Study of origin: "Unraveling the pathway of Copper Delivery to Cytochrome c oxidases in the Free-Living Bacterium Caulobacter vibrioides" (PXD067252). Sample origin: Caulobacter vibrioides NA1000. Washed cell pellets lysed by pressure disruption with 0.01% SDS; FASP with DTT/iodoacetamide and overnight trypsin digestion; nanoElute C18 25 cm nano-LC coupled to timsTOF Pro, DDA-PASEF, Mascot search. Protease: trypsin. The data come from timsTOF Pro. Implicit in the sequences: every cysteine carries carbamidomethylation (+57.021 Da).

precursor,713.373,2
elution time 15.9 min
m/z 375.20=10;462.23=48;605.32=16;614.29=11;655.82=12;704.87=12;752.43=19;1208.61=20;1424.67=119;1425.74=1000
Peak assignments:
- 375.20: y3
- 462.23: y4
- 704.87: precursor-NH3 2+
- 752.43: b7
- 1208.61: y11-NH3
- 1425.74: precursor
Proposed sequence: VTPVAQRPDSAER
How sure: strong, 90%
Lower-ranked matches: nothing close
PTMs: none; Explained intensity: 88%; Bonds covered: 3 of 12; From protein: FecR family protein (CCNA_00595, A0A0H3C798); Residues the ladder does not order: V1-R7, P8-D9, A11-R13